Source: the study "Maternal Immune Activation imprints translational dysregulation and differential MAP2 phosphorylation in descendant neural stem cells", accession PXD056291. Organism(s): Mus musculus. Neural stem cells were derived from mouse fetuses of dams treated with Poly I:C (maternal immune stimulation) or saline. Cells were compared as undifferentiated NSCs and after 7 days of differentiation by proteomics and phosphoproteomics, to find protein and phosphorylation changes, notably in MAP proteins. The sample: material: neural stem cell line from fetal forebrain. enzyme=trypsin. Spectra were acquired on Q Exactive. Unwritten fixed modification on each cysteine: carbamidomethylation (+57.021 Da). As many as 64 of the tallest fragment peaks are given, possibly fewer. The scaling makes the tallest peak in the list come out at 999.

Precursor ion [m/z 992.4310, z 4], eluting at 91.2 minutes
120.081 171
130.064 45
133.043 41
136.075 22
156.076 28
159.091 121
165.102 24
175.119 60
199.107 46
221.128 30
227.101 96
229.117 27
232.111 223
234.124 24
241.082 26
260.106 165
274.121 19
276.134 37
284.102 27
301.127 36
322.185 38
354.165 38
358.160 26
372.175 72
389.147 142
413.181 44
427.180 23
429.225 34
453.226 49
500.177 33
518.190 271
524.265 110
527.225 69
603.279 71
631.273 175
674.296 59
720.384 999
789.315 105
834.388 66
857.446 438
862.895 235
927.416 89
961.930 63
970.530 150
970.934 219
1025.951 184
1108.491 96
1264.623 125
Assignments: 175.12 = y1 +R | 322.19 = y2 +F | 453.23 = y3 +M | 524.27 = y4 +A | 720.38 = y6 +PV | 857.45 = y7 +H | 429.23 = y7++ | 970.53 = y8 +L | 1264.62 = y10 +MY | 834.39 = y14++ | 862.90 = y15++ +G | 927.42 = y16++ +E | 970.93 = y17++ +S | 1108.49 = y19++ +FQ | 260.11 = b2 +CV | 389.15 = b3 +E | 518.19 = b4 +E | 631.27 = b5 +L | 961.93 = y17-H2O++ | 1025.95 = y18-H2O++ | 500.18 = b4-H2O | 133.04 = a1 | 232.11 = a2 | 603.28 = a5 | 199.11 = internal-PE-CO | 227.10 = internal-PE | 229.12 = internal-VE | 276.13 = internal-FQ | 301.13 = internal-WN | 354.17 = internal-EEL-H2O | 358.16 = internal-VEE | 372.18 = internal-EEL | 413.18 = internal-PEW | 527.23 = internal-PEWN | 789.32 = internal-PEWNFD | 120.08 = immonium F | 136.08 = immonium Y | 159.09 = immonium W
Plausible peptides:
- CVEELPEWNFDGSSTFQSEGSNSDMYLHPVAMFR (secure, 99%)
Mods: only the fixed ones; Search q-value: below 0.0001; Protein's organism: Mus musculus; Observed mass: 3965.695 Da